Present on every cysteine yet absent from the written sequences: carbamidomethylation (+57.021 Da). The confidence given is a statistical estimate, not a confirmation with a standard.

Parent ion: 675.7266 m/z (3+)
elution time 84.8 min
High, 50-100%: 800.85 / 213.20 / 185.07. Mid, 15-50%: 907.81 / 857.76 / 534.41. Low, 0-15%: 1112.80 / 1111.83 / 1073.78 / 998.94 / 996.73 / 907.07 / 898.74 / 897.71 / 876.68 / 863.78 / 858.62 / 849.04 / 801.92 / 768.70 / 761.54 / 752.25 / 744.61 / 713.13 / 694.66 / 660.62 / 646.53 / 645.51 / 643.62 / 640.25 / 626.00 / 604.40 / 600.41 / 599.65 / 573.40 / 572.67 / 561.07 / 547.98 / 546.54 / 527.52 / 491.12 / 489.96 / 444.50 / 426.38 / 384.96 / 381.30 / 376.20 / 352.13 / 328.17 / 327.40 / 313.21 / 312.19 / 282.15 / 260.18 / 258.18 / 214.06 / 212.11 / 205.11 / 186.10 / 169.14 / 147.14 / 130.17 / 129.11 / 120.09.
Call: VLVNPDYIDVEKLPAVLK (prob. 99%)
PTMs: none | Chemical formula: C95H157N21O27 | Calculated monoisotopic mass: 2024.1558 Da | Mass error: +1.1 ppm | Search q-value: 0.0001 | Protein match: Amidinotransferase (gatm, A0A1S1P0T0) | Species: Methylorubrum extorquens | Observed mass: 2024.158 Da | Residues the ladder does not order: V1-L2, Y7-I8, K12-L13, P14-V16
Marked peaks: 147.14 = y1+, 185.07 = a2+, 213.20 = b2+, 260.18 = y2+, 312.19 = b3+, 426.38 = b4+, 527.52 = y5+, 534.41 = y14+++, 694.66 = y12++, 752.25 = y13++, 768.70 = y7+, 800.85 = y14++, 857.76 = y15++, 897.71 = y8+, 907.07 = y16++, 996.73 = y9+, 1111.83 = y10+, 1112.80 = y10+ isotope

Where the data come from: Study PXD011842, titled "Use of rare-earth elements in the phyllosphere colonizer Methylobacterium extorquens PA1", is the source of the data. The biological material was derived from Methylorubrum extorquens PA1. The sample: strain: PA1; material: bacterial cells. Proteins were subjected to digestion with trypsin. For these measurements the instrument was Orbitrap Fusion and fragmentation was done by HCD. Fragment tolerance: 0.5 m/z.